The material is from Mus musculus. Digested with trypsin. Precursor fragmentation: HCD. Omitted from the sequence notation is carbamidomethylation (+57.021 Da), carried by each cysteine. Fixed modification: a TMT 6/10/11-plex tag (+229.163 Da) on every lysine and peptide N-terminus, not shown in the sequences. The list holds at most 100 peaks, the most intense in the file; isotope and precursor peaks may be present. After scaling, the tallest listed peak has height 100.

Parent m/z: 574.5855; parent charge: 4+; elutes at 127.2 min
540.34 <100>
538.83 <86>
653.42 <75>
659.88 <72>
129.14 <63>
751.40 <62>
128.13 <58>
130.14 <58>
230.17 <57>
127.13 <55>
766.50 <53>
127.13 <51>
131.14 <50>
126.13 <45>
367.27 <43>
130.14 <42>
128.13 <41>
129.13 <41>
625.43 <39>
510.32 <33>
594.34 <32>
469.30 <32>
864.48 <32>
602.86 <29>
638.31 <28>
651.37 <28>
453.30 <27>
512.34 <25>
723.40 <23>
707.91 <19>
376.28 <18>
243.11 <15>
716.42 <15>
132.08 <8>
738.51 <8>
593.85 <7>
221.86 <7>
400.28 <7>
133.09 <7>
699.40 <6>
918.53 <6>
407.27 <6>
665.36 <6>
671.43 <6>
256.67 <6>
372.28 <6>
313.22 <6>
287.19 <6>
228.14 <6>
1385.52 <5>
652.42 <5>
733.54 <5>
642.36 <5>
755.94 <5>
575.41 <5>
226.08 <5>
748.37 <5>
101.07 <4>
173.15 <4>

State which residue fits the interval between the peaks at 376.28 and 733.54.
Delta = 357.26; match: lysine (K) with a TMT 6/10/11-plex tag (residue mass 357.26).

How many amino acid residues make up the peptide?
The peptide is 15 residues long.

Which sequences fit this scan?
GIS[Phospho]ALLLNQGNGDKK (confidence 99%)

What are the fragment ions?
immonium Q (101.07); tag reporter (126.13); tag reporter (127.13); tag reporter (127.13); tag reporter (128.13); tag reporter (128.13); tag reporter (129.13); tag reporter (129.14); tag reporter (130.14); tag reporter (130.14); tag reporter (131.14); LN internal (228.14); tag ion (230.17); NQ internal (243.11); b1+ (287.19); y2++ (367.27); a2+ (372.28); y1+ (376.28); b2+ (400.28); y4++ (453.30); b3-H3PO4+ (469.30); y5++ (510.32); y6++ (538.83); b4-H3PO4+ (540.34); y7-H2O++ (593.85); y7-NH3++ (594.34); y7++ (602.86); b4+ (638.31); y8-NH3++ (651.37); b5-H3PO4+ (653.42); y8++ (659.88); y9-NH3++ (707.91); y9++ (716.42); a5+ (723.40); y2+ (733.54); b5+ (751.40); b6-H3PO4+ (766.50); b6+ (864.48)

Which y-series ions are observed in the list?
y1, y2, y4, y5, y6, y7, y8 and y9.